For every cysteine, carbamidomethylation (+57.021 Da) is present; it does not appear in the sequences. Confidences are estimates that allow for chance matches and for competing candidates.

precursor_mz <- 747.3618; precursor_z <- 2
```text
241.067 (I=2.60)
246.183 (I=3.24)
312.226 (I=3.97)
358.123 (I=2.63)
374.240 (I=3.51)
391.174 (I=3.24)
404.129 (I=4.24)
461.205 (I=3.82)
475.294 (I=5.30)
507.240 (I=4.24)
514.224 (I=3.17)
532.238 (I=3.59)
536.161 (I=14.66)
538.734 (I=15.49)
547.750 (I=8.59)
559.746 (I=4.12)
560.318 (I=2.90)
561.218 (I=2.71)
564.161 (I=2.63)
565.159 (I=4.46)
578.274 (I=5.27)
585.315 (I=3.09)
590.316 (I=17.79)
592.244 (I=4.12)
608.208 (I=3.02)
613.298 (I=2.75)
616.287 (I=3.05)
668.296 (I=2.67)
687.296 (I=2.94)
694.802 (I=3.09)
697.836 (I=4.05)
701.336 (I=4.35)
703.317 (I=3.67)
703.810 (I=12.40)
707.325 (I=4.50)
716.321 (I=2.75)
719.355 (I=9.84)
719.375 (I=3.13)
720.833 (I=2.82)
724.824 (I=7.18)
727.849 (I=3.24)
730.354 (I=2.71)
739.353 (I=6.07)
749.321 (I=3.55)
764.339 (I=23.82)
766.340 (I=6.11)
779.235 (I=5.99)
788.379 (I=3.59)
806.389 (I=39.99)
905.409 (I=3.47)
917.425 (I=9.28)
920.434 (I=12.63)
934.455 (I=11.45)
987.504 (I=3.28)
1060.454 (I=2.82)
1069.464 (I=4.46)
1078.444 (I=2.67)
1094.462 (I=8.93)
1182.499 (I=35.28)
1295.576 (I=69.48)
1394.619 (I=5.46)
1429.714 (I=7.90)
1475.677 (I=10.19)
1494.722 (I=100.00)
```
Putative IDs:
1. VVLN(deam)M(ox)GVGEATGDSK: 99%
Elemental formula: C61H104N16O25S; Precursor mass error: +0.8 ppm; Intensity explained: 29%; Cleavages seen: 8 of 14; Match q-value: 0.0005; From protein: Large ribosomal subunit protein uL5 (rplE, Q57CS0); Position in protein: 40-54; Protein's organism: Brucella abortus
Fragment assignments: b3 312.23, y5 507.24, y6 578.27, b6-H2O 613.30, y14++ 697.84, y7 707.33, y8 764.34, y10 920.43, y12 1182.50, y13 1295.58, y14 1394.62

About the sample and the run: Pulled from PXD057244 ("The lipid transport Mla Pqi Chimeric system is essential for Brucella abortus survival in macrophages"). Species of origin: Brucella abortus. Conditions of this sample: material: cell lysate; extract: Strep-tag affinity pull-down of MpcA (MagStrep XT beads). The protein sample was treated with trypsin for digestion. Instrument = timsTOF Pro.